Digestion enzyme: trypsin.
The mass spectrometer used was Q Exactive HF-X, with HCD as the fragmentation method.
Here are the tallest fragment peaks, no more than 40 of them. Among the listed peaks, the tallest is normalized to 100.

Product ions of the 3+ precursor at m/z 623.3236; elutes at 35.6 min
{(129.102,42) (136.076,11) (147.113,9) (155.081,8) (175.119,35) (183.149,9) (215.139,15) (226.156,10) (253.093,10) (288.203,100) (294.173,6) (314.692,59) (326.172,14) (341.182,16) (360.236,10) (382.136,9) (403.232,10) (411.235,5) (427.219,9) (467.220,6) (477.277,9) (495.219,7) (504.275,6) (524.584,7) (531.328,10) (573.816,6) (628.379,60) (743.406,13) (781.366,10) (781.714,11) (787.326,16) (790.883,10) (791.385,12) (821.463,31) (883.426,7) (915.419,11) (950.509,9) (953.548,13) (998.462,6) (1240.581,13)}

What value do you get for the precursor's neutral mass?
Computed: 1866.949 Da. Method: (m/z − 1.00728) × 3.

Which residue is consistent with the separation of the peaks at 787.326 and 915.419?
Difference 128.093, in line with lysine (K) (residue mass 128.095).

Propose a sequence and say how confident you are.
LEDHEYKPLDPKDIR
Estimated confidence: 0.99

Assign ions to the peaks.
175.119 = y1, 288.203 = y2, 403.232 = y3, 531.328 = y4, 628.379 = y5, 314.692 = y5++, 743.406 = y6, 953.548 = y8, 477.277 = y8++, 504.275 = y12+++, 495.219 = b4, 787.326 = b6, 915.419 = b7, 1240.581 = b10, 790.883 = b13++, 215.139 = a2, 226.156 = internal KP, 253.093 = internal DH, 326.172 = internal PLD, 341.182 = internal DPK, 382.136 = internal EDH, 136.076 = imm Y, 791.385 = b13++ 13C